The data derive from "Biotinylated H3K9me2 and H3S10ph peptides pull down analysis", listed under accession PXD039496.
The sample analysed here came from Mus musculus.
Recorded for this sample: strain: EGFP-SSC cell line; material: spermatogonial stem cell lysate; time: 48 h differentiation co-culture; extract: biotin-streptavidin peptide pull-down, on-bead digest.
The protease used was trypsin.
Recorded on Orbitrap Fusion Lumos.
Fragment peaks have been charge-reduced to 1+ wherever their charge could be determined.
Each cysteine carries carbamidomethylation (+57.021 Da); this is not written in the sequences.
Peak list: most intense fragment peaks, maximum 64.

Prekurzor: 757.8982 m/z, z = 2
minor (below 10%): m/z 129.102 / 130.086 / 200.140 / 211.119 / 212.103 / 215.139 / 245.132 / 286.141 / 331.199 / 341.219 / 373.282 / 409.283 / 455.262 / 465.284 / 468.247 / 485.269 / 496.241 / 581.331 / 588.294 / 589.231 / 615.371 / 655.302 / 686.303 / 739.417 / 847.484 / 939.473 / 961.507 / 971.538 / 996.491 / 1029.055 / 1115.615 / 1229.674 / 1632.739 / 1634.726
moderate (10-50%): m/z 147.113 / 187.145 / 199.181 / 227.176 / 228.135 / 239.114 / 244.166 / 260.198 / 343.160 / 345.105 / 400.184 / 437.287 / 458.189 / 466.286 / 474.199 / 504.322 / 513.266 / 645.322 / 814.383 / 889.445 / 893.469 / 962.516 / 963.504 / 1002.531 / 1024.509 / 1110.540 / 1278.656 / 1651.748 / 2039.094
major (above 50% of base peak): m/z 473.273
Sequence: GDINLLMLGDPGTAK
Confidence in the match: confident
Also possible: nothing close
PTMs: none | Molecular formula: C65H111N17O22S | Error: +0.5 ppm | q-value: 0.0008 | Protein: DNA replication licensing factor MCM5 (Mcm5, P49718) | Residues: 373-387 | Order not shown by the fragments: G1-I3, M7-L8, P11-A14
Annotation: 129.102 y1-H2O | 130.086 y1-NH3 | 147.113 y1 | 200.140 y2-H2O | 286.141 b3 | 341.219 int(INL) | 343.160 int(DIN) | 400.184 b4 | 455.262 y5-H2O | 473.273 y5 | 496.241 b5-NH3 | 513.266 b5 | 588.294 y6 | 645.322 y7 | 889.445 y9 | 1002.531 y10 | 1024.509 b10-H2O | 1115.615 y11